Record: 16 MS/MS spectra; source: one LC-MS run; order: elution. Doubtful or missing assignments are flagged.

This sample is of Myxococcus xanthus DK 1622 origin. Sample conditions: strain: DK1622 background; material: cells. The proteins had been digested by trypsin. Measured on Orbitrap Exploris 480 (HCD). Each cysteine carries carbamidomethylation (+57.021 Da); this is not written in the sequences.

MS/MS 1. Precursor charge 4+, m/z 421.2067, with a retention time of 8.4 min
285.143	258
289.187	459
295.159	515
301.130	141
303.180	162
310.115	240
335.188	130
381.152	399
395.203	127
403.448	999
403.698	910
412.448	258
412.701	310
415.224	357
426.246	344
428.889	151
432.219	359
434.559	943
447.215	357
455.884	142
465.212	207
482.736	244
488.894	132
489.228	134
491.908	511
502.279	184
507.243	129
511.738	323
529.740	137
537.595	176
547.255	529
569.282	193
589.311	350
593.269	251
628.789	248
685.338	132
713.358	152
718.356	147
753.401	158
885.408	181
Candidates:
1) AHGDLRENAEYHAAK [high, 99%]
PTMs: none
Molecular formula: C71H108N24O24
Explained intensity: 67%
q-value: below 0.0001
Protein: Transcription elongation factor GreA (greA, Q1D6X1)
Precursor neutral mass: 1680.798 Da
Assignments: y(3) = 289.187, y(5)²⁺ = 295.159, internal-YH = 301.130, internal-HGD = 310.115, b(4) = 381.152, y(7)²⁺ = 395.203, y(14)⁴⁺ = 403.448, y(14)⁴⁺ M+1 = 403.698, y(4) = 426.246, y(11)³⁺ = 434.559, b(8)²⁺ = 447.215, b(12)³⁺ = 465.212, b(9)²⁺ = 482.736, b(13)³⁺ = 488.894, b(13)³⁺ M+1 = 489.228, y(13)³⁺ = 491.908, y(14)³⁺ = 537.595, b(10)²⁺ = 547.255, y(5) = 589.311, b(11)²⁺ = 628.789, y(6) = 718.356
Probable co-eluting peptide: KEHIAIHEAGR (3+, m/z 420.90): y(3) = 303.180, y(4) = 432.219, y(5) = 569.282, y(7) = 753.401

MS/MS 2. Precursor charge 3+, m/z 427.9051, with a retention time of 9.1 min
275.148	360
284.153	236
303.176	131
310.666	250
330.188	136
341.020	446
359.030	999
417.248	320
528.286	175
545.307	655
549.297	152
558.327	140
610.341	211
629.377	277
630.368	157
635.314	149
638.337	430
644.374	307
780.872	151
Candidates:
1) RHTATAVQLER [fairly high, 90%]
PTMs: none
Molecular formula: C53H92N20O17
Explained intensity: 57%
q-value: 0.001
Protein: histidine kinase (MXAN_0733, Q1DEC4)
Precursor neutral mass: 1280.693 Da
Assignments: b(5)-H2O²⁺ = 275.148, b(5)²⁺ = 284.153, b(6)-H2O²⁺ = 310.666, y(9)³⁺ = 330.188, y(3) = 417.248, y(4)-NH3 = 528.286, y(4) = 545.307, b(5)-H2O = 549.297, a(6) = 610.341, b(6) = 638.337, y(5) = 644.374

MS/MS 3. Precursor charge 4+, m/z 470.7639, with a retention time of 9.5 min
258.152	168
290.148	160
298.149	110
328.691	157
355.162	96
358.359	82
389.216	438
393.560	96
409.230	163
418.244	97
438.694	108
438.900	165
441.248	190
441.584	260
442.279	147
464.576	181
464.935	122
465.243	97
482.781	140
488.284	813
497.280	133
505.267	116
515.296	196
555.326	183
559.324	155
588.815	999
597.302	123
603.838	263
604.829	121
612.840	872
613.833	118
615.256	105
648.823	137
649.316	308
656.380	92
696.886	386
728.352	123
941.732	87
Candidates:
1) TRLENKKPAADPAVVDR [fairly high, 90%]
PTMs: none
Molecular formula: C80H138N26O26
Explained intensity: 50%
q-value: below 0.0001
Protein: Pentapeptide repeat protein (MXAN_5913, Q1CZX3)
Precursor neutral mass: 1879.026 Da
Assignments: y(2) = 290.148, y(6)²⁺ = 328.691, internal-PAAD = 355.162, y(3) = 389.216, b(12)³⁺ = 441.248, b(12)³⁺ M+1 = 441.584, y(4) = 488.284, b(10)²⁺ = 555.326, y(5) = 559.324, b(5)-NH3 = 597.302, b(11)-H2O²⁺ = 603.838, b(11)²⁺ = 612.840, y(6) = 656.380, b(13)²⁺ = 696.886

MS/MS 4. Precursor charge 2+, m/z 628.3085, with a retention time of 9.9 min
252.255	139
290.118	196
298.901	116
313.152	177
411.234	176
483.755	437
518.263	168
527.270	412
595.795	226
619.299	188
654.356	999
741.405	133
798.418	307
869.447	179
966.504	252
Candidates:
1) MASPAGSPANKPQ [fairly high, 90%]
PTMs: none
Molecular formula: C52H86N16O18S
Explained intensity: 85%
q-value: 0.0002
Protein: Carboxyl-terminal protease family protein (MXAN_5808, Q1D078)
Precursor neutral mass: 1254.602 Da
Assignments: b(3) = 290.118, internal-SPAG = 313.152, internal-PANK = 411.234, y(10)²⁺ = 483.755, y(11)-H2O²⁺ = 518.263, y(11)²⁺ = 527.270, prec-H2O²⁺ = 619.299, y(6) = 654.356, y(8) = 798.418, y(9) = 869.447, y(10) = 966.504

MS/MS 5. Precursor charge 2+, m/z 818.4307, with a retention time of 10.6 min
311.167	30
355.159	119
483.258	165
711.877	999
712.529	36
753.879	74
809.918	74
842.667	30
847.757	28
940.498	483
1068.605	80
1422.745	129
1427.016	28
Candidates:
1) NVPQEKPAANVNAGAR [fairly high, 90%]
PTMs: none
Molecular formula: C68H114N24O23
Explained intensity: 87%
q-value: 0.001
Protein: Serine/threonine-protein kinase pkn6 (pkn6, P54738)
Precursor neutral mass: 1634.847 Da
Assignments: internal-PQE = 355.159, internal-PQEK = 483.258, y(14)²⁺ = 711.877, prec-NH3²⁺ = 809.918, y(10) = 940.498, y(14) = 1422.745

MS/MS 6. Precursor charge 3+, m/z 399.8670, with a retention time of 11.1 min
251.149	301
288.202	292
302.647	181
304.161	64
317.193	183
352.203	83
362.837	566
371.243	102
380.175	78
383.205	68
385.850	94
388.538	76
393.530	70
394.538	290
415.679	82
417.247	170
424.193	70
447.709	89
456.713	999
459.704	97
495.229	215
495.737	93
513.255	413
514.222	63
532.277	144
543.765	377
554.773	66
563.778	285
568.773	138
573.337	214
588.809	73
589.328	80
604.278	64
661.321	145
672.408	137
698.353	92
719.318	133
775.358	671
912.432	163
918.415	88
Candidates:
1) ATLHNEDELR [high, 99%]
PTMs: none
Molecular formula: C49H80N16O19
Explained intensity: 49%
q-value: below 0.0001
Protein: DNA ligase (ligA, Q1D0P7)
Precursor neutral mass: 1196.579 Da
Assignments: internal-LH = 251.149, y(2) = 288.202, y(3) = 417.247, y(7)-H2O²⁺ = 447.709, y(7)²⁺ = 456.713, y(8)²⁺ = 513.255, y(4) = 532.277, y(9)-H2O²⁺ = 554.773, y(9)²⁺ = 563.778, y(5) = 661.321, y(6) = 775.358, y(7) = 912.432

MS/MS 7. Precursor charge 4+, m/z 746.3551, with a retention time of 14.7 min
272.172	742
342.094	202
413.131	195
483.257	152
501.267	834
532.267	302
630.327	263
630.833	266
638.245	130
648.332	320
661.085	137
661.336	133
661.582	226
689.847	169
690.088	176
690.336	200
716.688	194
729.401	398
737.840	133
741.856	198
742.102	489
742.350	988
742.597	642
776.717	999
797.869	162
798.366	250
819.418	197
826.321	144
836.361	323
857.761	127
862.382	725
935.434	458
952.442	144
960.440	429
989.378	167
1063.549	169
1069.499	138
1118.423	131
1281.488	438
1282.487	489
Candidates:
1) [Gln->pyro-Glu]-QDDANKPSLRGDEGQEPVKVDEETSQK [fairly high, 90%]
PTMs: cyclisation to pyroglutamate on the N-terminus
Molecular formula: C122H196N36O51
Explained intensity: 61%
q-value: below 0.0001
Protein: Uncharacterized protein (MXAN_4833, Q1D2X9)
Precursor neutral mass: 2981.391 Da
Assignments: b(3) = 342.094, b(4) = 413.131, y(9)²⁺ = 532.267, y(11)²⁺ = 630.327, y(11)²⁺ M+1 = 630.833, b(6)-NH3 = 638.245, y(24)⁴⁺ = 661.085, y(24)⁴⁺ M+1 = 661.336, y(24)⁴⁺ M+2 = 661.582, prec-H2O⁴⁺ = 741.856, prec-NH3⁴⁺ = 742.102, prec-NH3⁴⁺ M+1 = 742.350, prec-NH3⁴⁺ M+2 = 742.597, y(21)³⁺ = 776.717, b(15)²⁺ = 797.869, b(15)²⁺ M+1 = 798.366, y(22)³⁺ = 819.418, y(7) = 836.361, b(16)²⁺ = 862.382, y(8) = 935.434, b(9) = 952.442, b(18)²⁺ = 960.440
Probable co-eluting peptide: PIYEYSCQSCGK (2+, m/z 746.32): y(7) = 826.321, y(8) = 989.378, y(9) = 1118.423, y(10) = 1281.488

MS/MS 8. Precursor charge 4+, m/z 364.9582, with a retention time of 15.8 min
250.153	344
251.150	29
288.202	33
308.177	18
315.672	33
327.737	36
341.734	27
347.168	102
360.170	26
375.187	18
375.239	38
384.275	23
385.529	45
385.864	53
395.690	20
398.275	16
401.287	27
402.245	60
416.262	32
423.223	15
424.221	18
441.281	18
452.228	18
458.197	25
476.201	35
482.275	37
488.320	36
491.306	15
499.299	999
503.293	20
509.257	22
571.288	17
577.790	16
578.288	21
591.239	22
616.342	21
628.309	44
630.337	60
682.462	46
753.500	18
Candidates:
1) KKLQALLADEDGR [fairly high, 90%]
PTMs: none
Molecular formula: C62H109N19O21
Explained intensity: 11%
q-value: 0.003
Protein: Type VI secretion system-associated protein (MXAN_4807, Q1D305)
Precursor neutral mass: 1455.804 Da
Assignments: b(6)²⁺ = 341.734, y(3) = 347.168, b(7)²⁺ = 398.275, y(4)-H2O = 458.197, y(4) = 476.201, b(9)²⁺ = 491.306, y(5) = 591.239, b(6) = 682.462

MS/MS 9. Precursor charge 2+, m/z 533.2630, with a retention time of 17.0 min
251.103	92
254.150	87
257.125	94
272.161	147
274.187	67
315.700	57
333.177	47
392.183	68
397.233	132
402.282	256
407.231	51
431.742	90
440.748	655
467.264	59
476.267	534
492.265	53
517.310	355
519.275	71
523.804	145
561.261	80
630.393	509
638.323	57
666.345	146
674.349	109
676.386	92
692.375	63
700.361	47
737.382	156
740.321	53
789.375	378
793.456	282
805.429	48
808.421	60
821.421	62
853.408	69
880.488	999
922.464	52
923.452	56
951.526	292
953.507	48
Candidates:
1) LYDIEQER [fairly high, 90%]
PTMs: none
Molecular formula: C46H72N12O17
Explained intensity: 9%
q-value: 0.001
Protein: Peptide chain release factor 1 (prfA, Q1D2Q9)
Precursor neutral mass: 1064.511 Da
Assignments: b(3) = 392.183, y(4) = 561.261, y(5) = 674.349, y(6) = 789.375
Probable co-eluting peptide: LASYLDKVR (2+, m/z 532.81): b(3) = 272.161, y(2) = 274.187, y(3) = 402.282, y(4) = 517.310, y(5) = 630.393, y(6) = 793.456, y(7) = 880.488, y(8) = 951.526

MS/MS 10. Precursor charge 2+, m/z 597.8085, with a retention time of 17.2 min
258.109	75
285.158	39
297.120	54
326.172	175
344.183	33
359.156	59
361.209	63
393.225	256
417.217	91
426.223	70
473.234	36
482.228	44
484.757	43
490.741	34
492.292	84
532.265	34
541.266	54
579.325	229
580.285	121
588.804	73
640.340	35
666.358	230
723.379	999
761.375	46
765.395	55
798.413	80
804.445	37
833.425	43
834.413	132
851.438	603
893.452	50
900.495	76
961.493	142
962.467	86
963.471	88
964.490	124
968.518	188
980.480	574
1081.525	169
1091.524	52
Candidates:
1) LTEQGSSVFAR [high, 99%]
PTMs: none
Molecular formula: C51H83N15O18
Explained intensity: 77%
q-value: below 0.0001
Protein: Transcriptional regulator, Mar family (MXAN_2966, Q1D848)
Precursor neutral mass: 1193.602 Da
Assignments: internal-EQ = 258.109, b(3)-H2O = 326.172, b(3) = 344.183, internal-TEQ = 359.156, y(3) = 393.225, y(8)-H2O²⁺ = 417.217, y(8)²⁺ = 426.223, y(9)-NH3²⁺ = 482.228, y(9)²⁺ = 490.741, y(4) = 492.292, y(10)-H2O²⁺ = 532.265, y(10)²⁺ = 541.266, y(5) = 579.325, prec-H2O²⁺ = 588.804, y(6) = 666.358, y(7) = 723.379, y(8)-H2O = 833.425, y(8)-NH3 = 834.413, y(8) = 851.438, y(9)-H2O = 962.467, y(9)-H2O M+1 = 963.471, y(9) = 980.480, y(10) = 1081.525

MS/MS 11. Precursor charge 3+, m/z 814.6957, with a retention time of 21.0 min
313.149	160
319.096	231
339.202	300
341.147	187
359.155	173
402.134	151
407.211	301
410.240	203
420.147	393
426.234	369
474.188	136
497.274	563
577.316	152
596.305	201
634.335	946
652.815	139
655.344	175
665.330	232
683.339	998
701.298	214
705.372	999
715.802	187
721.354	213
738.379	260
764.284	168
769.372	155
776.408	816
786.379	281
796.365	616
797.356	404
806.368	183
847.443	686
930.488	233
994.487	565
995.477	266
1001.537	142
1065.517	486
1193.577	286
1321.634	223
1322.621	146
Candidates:
1) [Acetyl]-M[Oxidation]ETQDTQTQQQAM[Oxidation]AAAGGITMR [high, 99%]
PTMs: acetylation on the N-terminus, oxidation on M1 and oxidation on M13
Molecular formula: C95H160N30O39S3
Explained intensity: 54%
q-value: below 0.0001
Protein: Small ribosomal subunit protein uS2 (rpsB, A0A7Y4IPI6)
Precursor neutral mass: 2441.065 Da
Assignments: b(2) = 319.096, internal-ETQ-H2O = 341.147, internal-ETQ = 359.155, b(3)-H2O = 402.134, y(3) = 407.211, b(3) = 420.147, internal-ETQD = 474.188, y(5) = 577.316, y(6) = 634.335, y(13)-NH3²⁺ = 652.815, y(7) = 705.372, b(6) = 764.284, y(8) = 776.408, y(9) = 847.443, y(10)-CH4SO = 930.488, y(10) = 994.487, y(11) = 1065.517, y(12) = 1193.577, y(13) = 1321.634

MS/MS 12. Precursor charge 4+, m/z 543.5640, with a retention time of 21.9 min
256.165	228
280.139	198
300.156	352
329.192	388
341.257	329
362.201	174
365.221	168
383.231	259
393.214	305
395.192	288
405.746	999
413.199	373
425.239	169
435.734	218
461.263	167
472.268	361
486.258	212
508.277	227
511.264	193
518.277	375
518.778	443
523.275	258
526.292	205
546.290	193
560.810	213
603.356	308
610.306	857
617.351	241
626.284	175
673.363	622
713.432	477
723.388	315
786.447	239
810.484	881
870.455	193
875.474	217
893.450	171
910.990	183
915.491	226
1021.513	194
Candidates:
1) LKVPVYHEPGIQPPELAKR [fairly high, 90%]
PTMs: none
Molecular formula: C101H163N27O26
Explained intensity: 31%
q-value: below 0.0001
Protein: Signal recognition particle protein (ffh, Q1D2W0)
Precursor neutral mass: 2170.227 Da
Assignments: b(3) = 341.257, y(7)²⁺ = 405.746, y(8)-NH3²⁺ = 461.263, internal-PPELA = 508.277, b(10)²⁺ = 560.810, y(11)²⁺ = 603.356, b(11)²⁺ = 617.351, y(6) = 713.432, y(7) = 810.484
Probable co-eluting peptide: WSDKGAQEGELTFISGHPGR (4+, m/z 543.77): y(3) = 329.192, y(5) = 523.275, y(6) = 610.306, y(7) = 723.388, y(8) = 870.455

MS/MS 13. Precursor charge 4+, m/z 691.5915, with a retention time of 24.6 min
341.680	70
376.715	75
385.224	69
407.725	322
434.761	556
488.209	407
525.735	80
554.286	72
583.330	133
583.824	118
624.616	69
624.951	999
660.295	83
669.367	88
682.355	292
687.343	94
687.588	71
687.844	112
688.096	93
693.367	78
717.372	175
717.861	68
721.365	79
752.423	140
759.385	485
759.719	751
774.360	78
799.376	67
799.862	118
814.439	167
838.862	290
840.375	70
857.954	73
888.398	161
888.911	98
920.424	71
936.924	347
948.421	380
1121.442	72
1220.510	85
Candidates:
1) SREDYRNEFLCQPAEVPFRPPR [low, 60%]
Precursor neutral mass: 2762.337 Da
Assignments: y(6)-NH3²⁺ = 376.715, y(6)²⁺ = 385.224, y(7)²⁺ = 434.761, b(4) = 488.209, b(8)²⁺ = 525.735, y(10)²⁺ = 583.330, prec-NH3⁴⁺ = 687.343, prec-NH3⁴⁺ M+1 = 687.588, prec-NH3⁴⁺ M+2 = 687.844, prec-NH3⁴⁺ M+3 = 688.096, y(6)-NH3 = 752.423, y(18)³⁺ = 759.385, y(18)³⁺ M+1 = 759.719, b(12)²⁺ = 799.862, b(15)²⁺ = 948.421

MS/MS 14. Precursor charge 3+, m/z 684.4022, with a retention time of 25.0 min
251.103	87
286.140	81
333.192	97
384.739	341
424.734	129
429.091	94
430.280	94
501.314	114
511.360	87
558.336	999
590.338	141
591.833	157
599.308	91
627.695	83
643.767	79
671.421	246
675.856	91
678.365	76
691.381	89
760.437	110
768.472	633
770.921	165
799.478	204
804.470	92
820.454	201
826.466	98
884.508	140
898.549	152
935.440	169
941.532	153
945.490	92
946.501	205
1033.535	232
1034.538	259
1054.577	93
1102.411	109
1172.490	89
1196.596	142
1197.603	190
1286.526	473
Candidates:
1) GIIKVGEEVEVVGLRPTQK [fairly high, 90%]
PTMs: none
Molecular formula: C91H159N25O28
Explained intensity: 17%
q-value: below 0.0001
Precursor neutral mass: 2050.185 Da
Assignments: b(5) = 511.360, y(17)³⁺ = 627.695, y(14)²⁺ = 770.921, y(7) = 799.478, y(15)²⁺ = 820.454, b(8) = 826.466, y(16)²⁺ = 884.508, y(8) = 898.549, b(10) = 1054.577
Probable co-eluting peptide: ALYYGHSYCGNPLGAAIAR (3+, m/z 685.34): y(4) = 430.280, y(5) = 501.314, y(6) = 558.336, y(7) = 671.421, y(8) = 768.472, b(10) = 1172.490, b(11) = 1286.526

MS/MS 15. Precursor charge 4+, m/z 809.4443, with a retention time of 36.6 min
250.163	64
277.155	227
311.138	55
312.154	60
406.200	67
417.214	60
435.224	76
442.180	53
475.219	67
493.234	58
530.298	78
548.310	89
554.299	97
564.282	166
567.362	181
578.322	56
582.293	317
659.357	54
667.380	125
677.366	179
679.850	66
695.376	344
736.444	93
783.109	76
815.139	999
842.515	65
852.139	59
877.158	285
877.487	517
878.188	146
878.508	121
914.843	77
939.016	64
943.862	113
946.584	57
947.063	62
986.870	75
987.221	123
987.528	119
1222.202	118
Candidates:
1) YLESLGEPPEDLHALVPVNLRPLDVPVPR [fairly high, 90%]
PTMs: none
Molecular formula: C148H236N38O43
Explained intensity: 54%
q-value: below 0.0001
Protein: diacylglycerol O-acyltransferase (MXAN_1127, Q1DD86)
Precursor neutral mass: 3233.748 Da
Assignments: b(2) = 277.155, internal-DVP = 312.154, b(3) = 406.200, b(4)-H2O = 475.219, b(4) = 493.234, y(5) = 567.362, y(13)²⁺ = 736.444, y(22)³⁺ = 815.139, y(15)²⁺ = 842.515, y(24)³⁺ = 877.158, y(24)³⁺ M+1 = 877.487, y(25)³⁺ = 914.843, y(26)³⁺ = 943.862, y(17)²⁺ = 946.584, y(27)³⁺ = 986.870, y(22)²⁺ = 1222.202

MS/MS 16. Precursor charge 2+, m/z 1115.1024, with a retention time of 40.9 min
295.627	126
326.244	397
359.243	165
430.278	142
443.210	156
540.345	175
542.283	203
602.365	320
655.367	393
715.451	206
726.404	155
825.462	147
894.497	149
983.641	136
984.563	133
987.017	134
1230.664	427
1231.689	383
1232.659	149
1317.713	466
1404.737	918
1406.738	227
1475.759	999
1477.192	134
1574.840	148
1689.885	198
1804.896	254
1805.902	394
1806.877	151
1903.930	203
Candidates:
1) VLIVDDVASSGDTLELATALAR [high, 99%]
PTMs: none
Molecular formula: C96H165N25O35
Explained intensity: 75%
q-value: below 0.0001
Protein: Phosphoribosyl transferase domain protein (MXAN_1075, Q1DDD8)
Precursor neutral mass: 2228.190 Da
Assignments: b(3) = 326.244, y(3) = 359.243, y(4) = 430.278, b(5) = 540.345, y(6) = 602.365, b(6) = 655.367, y(7) = 715.451, b(8) = 825.462, b(9)-H2O = 894.497, y(12) = 1230.664, y(13) = 1317.713, y(14) = 1404.737, y(15) = 1475.759, y(16) = 1574.840, y(17) = 1689.885, y(18) = 1804.896, y(18) M+1 = 1805.902, y(19) = 1903.930